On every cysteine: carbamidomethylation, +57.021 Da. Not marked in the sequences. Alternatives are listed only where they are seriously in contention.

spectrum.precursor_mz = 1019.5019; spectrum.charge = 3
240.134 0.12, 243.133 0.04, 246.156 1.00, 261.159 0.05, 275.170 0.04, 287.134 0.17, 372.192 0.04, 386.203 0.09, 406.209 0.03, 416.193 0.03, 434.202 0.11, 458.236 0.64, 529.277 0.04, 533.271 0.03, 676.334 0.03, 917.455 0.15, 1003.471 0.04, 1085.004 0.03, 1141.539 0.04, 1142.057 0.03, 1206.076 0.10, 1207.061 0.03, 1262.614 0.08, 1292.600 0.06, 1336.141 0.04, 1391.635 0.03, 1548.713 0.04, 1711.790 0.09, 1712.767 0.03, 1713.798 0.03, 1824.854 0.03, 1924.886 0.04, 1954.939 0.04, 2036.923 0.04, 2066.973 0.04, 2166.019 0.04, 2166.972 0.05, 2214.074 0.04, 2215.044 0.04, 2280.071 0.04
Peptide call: VSAQFLELYNEEILDLFDSTRDPDAR
Assignment confidence: 90%
PTMs: none
Calculated mass: 3055.4775 Da
Cleavages seen: 11 of 25
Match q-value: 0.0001
Order taken from the database: V1-Q4, N10-D15, L16-D18, S19-R21, P23-D24, A25-R26
Peak identities:
mz,ion
246.156,y2
458.236,y4
287.134,y5^2+
917.455,y8
240.134,b3-H2O
434.202,int. SAQF
1206.076,y20^2+
386.203,b4
1262.614,y21^2+
1292.600,y11
261.159,int. FL
1141.539,y19^2+
1003.471,y17^2+
243.133,int. LE
1336.141,y22^2+
533.271,b5
1085.004,y18^2+

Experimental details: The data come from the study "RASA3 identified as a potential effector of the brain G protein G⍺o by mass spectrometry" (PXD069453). The biological material was derived from Mus musculus. Sample details: material: whole brain lysate immunoprecipitate; treatment: control IgG IP; extract: gel plug in-gel tryptic digest. The digestion used trypsin. Note that the instrument was Q Exactive Plus.